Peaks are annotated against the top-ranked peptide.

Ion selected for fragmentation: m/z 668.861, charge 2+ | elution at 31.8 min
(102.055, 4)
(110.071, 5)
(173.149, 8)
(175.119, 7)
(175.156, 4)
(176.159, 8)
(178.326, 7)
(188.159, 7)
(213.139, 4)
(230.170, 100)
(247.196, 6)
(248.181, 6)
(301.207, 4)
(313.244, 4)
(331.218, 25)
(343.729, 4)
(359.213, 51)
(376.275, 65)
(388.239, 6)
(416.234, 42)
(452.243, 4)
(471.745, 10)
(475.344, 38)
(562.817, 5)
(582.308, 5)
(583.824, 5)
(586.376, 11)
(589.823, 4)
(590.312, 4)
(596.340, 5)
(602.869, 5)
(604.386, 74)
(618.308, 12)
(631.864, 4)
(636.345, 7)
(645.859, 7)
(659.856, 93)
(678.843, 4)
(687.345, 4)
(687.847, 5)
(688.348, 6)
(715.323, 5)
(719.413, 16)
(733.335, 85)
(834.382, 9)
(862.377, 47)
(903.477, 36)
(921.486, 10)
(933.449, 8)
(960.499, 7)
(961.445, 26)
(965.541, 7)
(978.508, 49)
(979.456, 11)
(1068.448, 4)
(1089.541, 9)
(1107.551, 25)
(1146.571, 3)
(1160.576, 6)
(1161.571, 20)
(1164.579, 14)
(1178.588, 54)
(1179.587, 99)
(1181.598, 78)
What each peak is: y1 = 376.275 | y2 = 475.344 | y3 = 604.386 | y4 = 719.413 | y5 = 921.486 | y6 = 978.508 | b1 = 359.213 | b2 = 416.234 | b3 = 618.308 | b4 = 733.335 | b5 = 862.377 | b6 = 961.445 | y3-H2O = 586.376 | y5-H2O = 903.477 | y5-H2O++ = 452.243 | y6-H2O = 960.499 | b4-H2O = 715.323 | a1 = 331.218 | a2 = 388.239 | a3 = 590.312 | a5 = 834.382 | a6 = 933.449 | p-H2O++ = 659.856 | immonium E = 102.055 | whole tag = 230.170
Proposed peptides: {"[TMT6plex]-EGW[Oxidation]DEVK[TMT6plex]": 0.90}
Modified residues: a TMT 6/10/11-plex tag on the N-terminus, oxidation on W3 and a TMT 6/10/11-plex tag on K7; Formula: C54[13C]8H95N11[15N]2O19; Monoisotopic mass: 1335.7076 Da; Intensity explained: 63%; Backbone bonds with an ion: 6 of 6; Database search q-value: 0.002; Protein's organism: Mus musculus; Measured neutral mass: 1335.707 Da; Order not shown by the fragments: none

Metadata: Material from Mus musculus was analysed. Sample details: strain: C57BL/6J; material: quadriceps muscle; extract: TiO2 phosphopeptide enrichment (acetyl-lysine flow-through); sex: female; mixed groups: young, aged, aged + Corylin, pooled reference. Protease used: trypsin. Which instrument? Orbitrap Fusion Lumos.